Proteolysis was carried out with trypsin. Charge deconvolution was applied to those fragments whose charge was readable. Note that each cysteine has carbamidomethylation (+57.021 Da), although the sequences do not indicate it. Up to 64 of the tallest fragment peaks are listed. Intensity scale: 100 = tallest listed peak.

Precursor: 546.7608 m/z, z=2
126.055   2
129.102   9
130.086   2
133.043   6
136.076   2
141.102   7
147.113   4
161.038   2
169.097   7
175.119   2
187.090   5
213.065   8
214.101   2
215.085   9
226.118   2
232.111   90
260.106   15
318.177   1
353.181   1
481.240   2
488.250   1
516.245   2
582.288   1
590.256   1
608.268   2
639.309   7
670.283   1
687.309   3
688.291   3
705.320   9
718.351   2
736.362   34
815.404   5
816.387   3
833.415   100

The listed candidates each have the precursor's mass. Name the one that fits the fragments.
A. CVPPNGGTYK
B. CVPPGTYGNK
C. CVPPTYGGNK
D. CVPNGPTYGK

The answer is B. Looking at matched b and y ions, we get 5 for A, 8 for B, 6 for C and 4 for D.

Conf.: 0.99
Labelled peaks: [(129.102, "y1-H2O"), (130.086, "y1-NH3"), (133.043, "a1"), (136.076, "Y immonium"), (147.113, "y1"), (232.111, "a2"), (260.106, "b2"), (318.177, "y3"), (353.181, "internal PPGT"), (481.240, "y4"), (516.245, "internal PPGTY"), (582.288, "y5"), (590.256, "internal PGTYGN"), (639.309, "y6"), (718.351, "y7-H2O"), (736.362, "y7"), (815.404, "y8-H2O"), (816.387, "y8-NH3"), (833.415, "y8")]